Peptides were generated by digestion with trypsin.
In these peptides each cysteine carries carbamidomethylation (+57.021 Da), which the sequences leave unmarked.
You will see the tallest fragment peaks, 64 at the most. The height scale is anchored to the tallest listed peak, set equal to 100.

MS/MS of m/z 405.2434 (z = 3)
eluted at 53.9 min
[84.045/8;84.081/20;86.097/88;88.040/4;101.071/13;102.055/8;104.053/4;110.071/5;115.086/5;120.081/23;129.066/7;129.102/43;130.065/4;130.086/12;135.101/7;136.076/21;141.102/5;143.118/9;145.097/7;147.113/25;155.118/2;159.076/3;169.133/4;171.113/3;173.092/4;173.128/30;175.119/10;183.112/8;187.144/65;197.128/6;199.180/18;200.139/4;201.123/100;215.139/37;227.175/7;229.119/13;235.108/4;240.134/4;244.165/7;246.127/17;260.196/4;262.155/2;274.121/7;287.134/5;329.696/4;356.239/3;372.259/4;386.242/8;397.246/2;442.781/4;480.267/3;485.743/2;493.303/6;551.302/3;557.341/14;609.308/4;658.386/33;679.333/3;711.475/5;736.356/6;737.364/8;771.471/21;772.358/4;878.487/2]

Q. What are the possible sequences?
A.
1. DLTLITGQKPK (confident)

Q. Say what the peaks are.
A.
84.045: immonium Q-NH3
84.081: immonium K-NH3
86.097: immonium L/I
88.040: a1
101.071: immonium Q
129.102: y1-H2O
130.086: y1-NH3
147.113: y1
159.076: internal TG
187.144: internal LT-CO
197.128: internal LT-H2O
199.180: internal LI-CO
201.123: a2
215.139: internal LT
227.175: internal LI
229.119: b2
244.165: y2
287.134: internal TGQ
329.696: y6++
372.259: y3
386.242: y7++
442.781: y8++
493.303: y9++
557.341: y5
658.386: y6
771.471: y7